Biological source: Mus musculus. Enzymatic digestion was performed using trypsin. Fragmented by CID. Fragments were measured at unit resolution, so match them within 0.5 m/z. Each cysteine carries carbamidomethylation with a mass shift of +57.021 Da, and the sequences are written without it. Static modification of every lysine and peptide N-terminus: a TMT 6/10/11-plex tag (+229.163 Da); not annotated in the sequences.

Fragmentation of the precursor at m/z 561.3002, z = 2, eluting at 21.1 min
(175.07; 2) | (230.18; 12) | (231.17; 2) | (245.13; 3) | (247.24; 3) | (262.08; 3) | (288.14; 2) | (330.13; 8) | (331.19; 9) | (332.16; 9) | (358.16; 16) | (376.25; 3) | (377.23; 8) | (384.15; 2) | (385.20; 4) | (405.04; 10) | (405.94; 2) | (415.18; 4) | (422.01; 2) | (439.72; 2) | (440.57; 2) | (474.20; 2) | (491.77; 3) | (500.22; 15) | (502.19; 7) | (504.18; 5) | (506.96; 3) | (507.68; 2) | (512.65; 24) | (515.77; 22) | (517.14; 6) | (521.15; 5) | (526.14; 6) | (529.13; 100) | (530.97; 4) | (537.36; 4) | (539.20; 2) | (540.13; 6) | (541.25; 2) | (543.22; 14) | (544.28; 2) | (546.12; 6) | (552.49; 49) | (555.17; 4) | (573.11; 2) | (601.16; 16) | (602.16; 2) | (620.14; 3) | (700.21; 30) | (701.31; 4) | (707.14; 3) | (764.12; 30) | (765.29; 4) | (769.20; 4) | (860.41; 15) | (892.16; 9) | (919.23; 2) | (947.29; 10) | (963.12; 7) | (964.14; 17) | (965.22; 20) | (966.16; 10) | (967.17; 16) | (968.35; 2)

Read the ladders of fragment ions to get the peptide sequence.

In neutral form, the 2+ precursor at m/z 561.3002 has a mass of 1120.586 Da.

y series, C-terminal end first, starting from the mass of water plus a proton (19.018):
y1 175.07: +156.05 = R
y2 262.08: +87.01 = S
y3 422.01: +159.93 = C(+57.02)
y4 521.15: +99.14 = V
y5 620.14: +98.99 = V
y6 707.14: +87.00 = S
y7 764.12: +56.98 = G
Subtracting the last y ion from MH+: 357.47 = Q with the terminal +229.16

b series, read from the N-terminus, beginning at a proton (1.007):
b1 358.16: +357.15 = Q with the terminal +229.16
b2 415.18: +57.02 = G
b3 502.19: +87.01 = S
b4 601.16: +98.97 = V
b5 700.21: +99.05 = V
b6 860.41: +160.20 = C(+57.02)
b7 947.29: +86.88 = S
From the end of the b ladder to the whole peptide (MH+, less water): 156.29 = R

Record: peptide QGSVVCSR, matched; mass 1120.586 Da, calculated.

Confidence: secure
Peaks accounted for: y1 = 175.07 | y2 = 262.08 | a1 = 330.13 | b1 = 358.16 | y3-NH3 = 405.04 | y3-NH3 isotope = 405.94 | b2 = 415.18 | y3 = 422.01 | a3 = 474.20 | b3 = 502.19 | y4 = 521.15 | p-H2O^2+ = 552.49 | b4 = 601.16 | y5 = 620.14 | b5 = 700.21 | b5 isotope = 701.31 | y6 = 707.14 | y7 = 764.12 | y7 isotope = 765.29 | b6 = 860.41 | b7 = 947.29